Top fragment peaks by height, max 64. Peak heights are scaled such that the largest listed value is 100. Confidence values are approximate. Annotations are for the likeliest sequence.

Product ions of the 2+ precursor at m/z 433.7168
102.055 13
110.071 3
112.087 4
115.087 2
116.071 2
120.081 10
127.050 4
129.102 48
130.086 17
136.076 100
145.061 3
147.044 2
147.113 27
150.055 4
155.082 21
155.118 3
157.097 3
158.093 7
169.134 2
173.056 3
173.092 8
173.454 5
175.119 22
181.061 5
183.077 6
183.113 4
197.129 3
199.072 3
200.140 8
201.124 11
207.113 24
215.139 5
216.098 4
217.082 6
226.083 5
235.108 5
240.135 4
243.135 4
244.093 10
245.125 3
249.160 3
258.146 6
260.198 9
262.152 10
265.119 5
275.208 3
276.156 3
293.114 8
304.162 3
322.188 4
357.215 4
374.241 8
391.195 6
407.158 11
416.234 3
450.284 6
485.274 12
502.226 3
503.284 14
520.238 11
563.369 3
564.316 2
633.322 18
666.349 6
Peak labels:
m/z 147.113: y1+ +K
m/z 260.198: y2+ +I
m/z 374.241: y3+ +N
m/z 503.284: y4+ +E
m/z 666.349: y5+ +Y
m/z 129.102: y1-H2O+
m/z 130.086: y1-NH3+
m/z 357.215: y3-NH3+
m/z 485.274: y4-H2O+
m/z 183.077: b2-H2O+
m/z 102.055: a1+
m/z 173.092: a2+
m/z 407.158: internal YEN
m/z 520.238: internal YENI
m/z 136.076: Y immonium
Match: EAYENIK
Reliability: confident, 99%
Close rivals: none found
Mods: none
Elemental formula: C38H59N9O14
Calculated monoisotopic mass: 865.4181 Da
Precursor mass error: +1.0 ppm
Matched intensity: 50%
Protein's organism: Fusobacterium nucleatum
Neutral mass: 865.419 Da
Order not shown by the fragments: E1-A2

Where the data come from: This one is from Fusobacterium nucleatum subsp. nucleatum ATCC 23726. Sample conditions: strain: ATCC 23726; material: cells; genome: NZ_CP028109.1. The proteins underwent trypsin digestion. Which instrument and fragmentation? Orbitrap Fusion and HCD.